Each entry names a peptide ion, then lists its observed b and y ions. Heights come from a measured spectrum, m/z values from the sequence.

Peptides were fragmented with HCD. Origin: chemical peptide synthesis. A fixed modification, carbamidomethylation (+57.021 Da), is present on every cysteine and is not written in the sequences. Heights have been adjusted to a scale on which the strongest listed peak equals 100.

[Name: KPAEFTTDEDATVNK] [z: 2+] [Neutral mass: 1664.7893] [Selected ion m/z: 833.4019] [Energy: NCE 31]
m/e,int [%],Ion
147.113,36.0,y1
226.155,38.0,b2
261.156,100.0,y2
297.192,13.0,b3
360.224,31.0,y3
426.235,15.0,b4
461.272,15.0,y4
510.238,5.0,b9²⁺
532.309,27.0,y5
567.751,18.0,b10²⁺
573.303,22.0,b5
603.270,7.0,b11²⁺
647.336,10.0,y6
653.794,10.0,b12²⁺
674.351,16.0,b6
769.354,32.0,y14²⁺
775.398,8.0,b7
776.378,25.0,y7
890.425,21.0,b8
891.405,13.0,y8
992.453,19.0,y9
1019.468,10.0,b9
1093.501,27.0,y10
1134.495,35.0,b10
1205.532,21.0,b11
1240.569,26.0,y11
1306.580,31.0,b12
1369.612,21.0,y12
1405.648,27.0,b13
1440.649,21.0,y13
1519.691,9.0,b14
1537.702,23.0,y14

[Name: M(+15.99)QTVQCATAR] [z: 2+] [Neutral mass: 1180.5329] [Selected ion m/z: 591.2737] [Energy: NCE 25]
m/e,int [%],Ion
175.119,10.5,y1
246.156,10.5,y2
276.101,68.4,b2
347.204,31.6,y3
377.149,21.1,b3
418.241,15.8,y4
476.217,15.8,b4
578.271,52.6,y5
604.276,10.5,b5
706.330,79.0,y6
805.398,47.4,y7
835.344,5.3,b7
906.446,100.0,y8
1034.505,10.5,y9

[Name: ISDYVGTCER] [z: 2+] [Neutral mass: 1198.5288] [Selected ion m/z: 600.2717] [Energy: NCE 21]
m/e,int [%],Ion
175.119,1.0,y1
201.123,18.0,b2
304.162,2.0,y2
316.150,14.0,b3
442.700,1.0,y7²⁺
464.192,6.0,y3
479.214,17.0,b4
500.214,4.0,y8²⁺
543.730,4.0,y9²⁺
565.240,10.0,y4
578.282,30.0,b5
622.261,100.0,y5
635.304,3.0,b6
721.330,38.0,y6
736.351,1.0,b7
884.393,13.0,y7
999.420,30.0,y8
1086.452,17.0,y9

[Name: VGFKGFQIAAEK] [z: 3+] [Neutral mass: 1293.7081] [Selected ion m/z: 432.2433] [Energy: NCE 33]
m/e,int [%],Ion
147.113,46.0,y1
157.097,17.0,b2
209.618,2.0,y4²⁺
266.160,1.0,y5²⁺
276.155,28.0,y2
304.166,1.0,b3
347.193,56.0,y3
382.708,4.0,b7²⁺
418.230,100.0,y4
432.261,4.0,b4
489.282,7.0,b5
496.282,55.0,y9²⁺
510.287,3.0,b10²⁺
531.314,47.0,y5
569.816,9.0,y10²⁺
598.327,29.0,y11²⁺
636.350,14.0,b6
659.372,14.0,y6
764.409,25.0,b7
806.441,15.0,y7
863.462,99.0,y8
877.493,1.0,b8
991.557,19.0,y9

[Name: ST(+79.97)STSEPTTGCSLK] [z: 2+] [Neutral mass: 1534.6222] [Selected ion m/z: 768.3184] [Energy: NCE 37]
m/e,int [%],Ion
147.113,8.0,y1
260.197,4.0,y2
269.053,3.0,b2
347.229,7.0,y3
432.218,4.0,y8²⁺
507.260,5.0,y4
564.281,16.0,y5
665.329,12.0,y6
766.376,11.0,y7
863.429,100.0,y8
992.472,11.0,y9
1079.504,19.0,y10
1180.551,6.0,y11
1267.583,3.0,y12

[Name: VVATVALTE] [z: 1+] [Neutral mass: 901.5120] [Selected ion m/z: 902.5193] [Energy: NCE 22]
m/e,int [%],Ion
199.144,2.0,b2
249.108,4.0,y2
270.181,3.0,b3
362.192,3.0,y3
371.229,19.0,b4
433.229,7.0,y4
470.297,37.0,b5
532.298,11.0,y5
541.334,80.0,b6
633.345,12.0,y6
654.419,100.0,b7
704.383,10.0,y7
755.466,41.0,b8

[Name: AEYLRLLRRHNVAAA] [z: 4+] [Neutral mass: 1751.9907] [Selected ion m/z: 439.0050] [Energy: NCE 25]
m/e,int [%],Ion
161.092,3.0,y2
201.087,2.0,b2
374.228,1.0,y10³⁺
474.941,2.0,b11³⁺
507.964,10.0,b12³⁺
508.306,7.0,b8²⁺
518.311,33.0,y13³⁺
531.643,54.0,b13³⁺
555.322,100.0,b14³⁺
561.325,27.0,y14³⁺